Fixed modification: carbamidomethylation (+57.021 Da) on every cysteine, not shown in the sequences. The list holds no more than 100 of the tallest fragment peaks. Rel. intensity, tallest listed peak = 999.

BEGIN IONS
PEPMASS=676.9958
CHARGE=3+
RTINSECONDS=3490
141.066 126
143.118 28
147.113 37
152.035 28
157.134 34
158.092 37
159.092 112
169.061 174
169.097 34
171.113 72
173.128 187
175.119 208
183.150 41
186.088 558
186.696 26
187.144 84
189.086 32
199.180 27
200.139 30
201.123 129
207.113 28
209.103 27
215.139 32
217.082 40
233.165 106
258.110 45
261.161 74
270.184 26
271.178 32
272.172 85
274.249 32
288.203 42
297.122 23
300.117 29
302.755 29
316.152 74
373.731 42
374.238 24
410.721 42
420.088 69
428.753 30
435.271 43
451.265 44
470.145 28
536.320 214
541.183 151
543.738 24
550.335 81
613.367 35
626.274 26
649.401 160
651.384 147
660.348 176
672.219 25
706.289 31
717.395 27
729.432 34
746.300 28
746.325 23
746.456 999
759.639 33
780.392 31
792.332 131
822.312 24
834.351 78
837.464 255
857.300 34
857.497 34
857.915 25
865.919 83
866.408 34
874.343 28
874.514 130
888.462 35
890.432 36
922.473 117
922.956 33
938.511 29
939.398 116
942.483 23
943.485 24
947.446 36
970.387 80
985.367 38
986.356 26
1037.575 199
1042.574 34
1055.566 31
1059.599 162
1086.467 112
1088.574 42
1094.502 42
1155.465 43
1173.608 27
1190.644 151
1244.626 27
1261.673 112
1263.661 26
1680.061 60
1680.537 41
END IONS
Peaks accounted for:
y1	175.119
y2	288.203
y3	435.271
y4	536.320
y5	649.401
y6	746.456
y6^2	373.731
y7	874.514
y9	1059.599
y10	1190.644
y11	1261.673
b2	186.088
b9	970.387
b11	1155.465
y6-17	729.432
y7-18^2	428.753
y9-17	1042.574
y10-17	1173.608
b2-17	169.061
b8-17	822.312
a2	158.092
a3	271.178
internal IG-28	143.118
internal IG	171.113
internal LT-28	187.144
internal HA	209.103
internal LT	215.139
internal FL-28	233.165
internal FL	261.161
internal GDCH	470.145
Ranking:
  ANIGDCHAMGQQPLTFLR [99%]
Modifications: only the fixed ones
Molecular formula: C86H137N27O26S2
Calculated mass: 2027.9669 Da
Intensity explained: 48%
Bond coverage: 11 of 17
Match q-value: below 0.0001
Protein: alanine transaminase (Alat, Q9VYD9)
Protein positions: 146-163
Organism: Drosophila melanogaster
Observed mass: 2027.966 Da
Order not fixed by the main ion series: A1-N2, I3-H7, G10-Q11

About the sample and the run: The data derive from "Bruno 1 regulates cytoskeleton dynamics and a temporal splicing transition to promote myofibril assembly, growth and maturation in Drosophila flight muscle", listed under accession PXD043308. The sample comes from Drosophila melanogaster. Sample conditions: material: flight muscle. Proteins were proteolysed with trypsin. MS/MS on Q Exactive HF, fragmentation by HCD.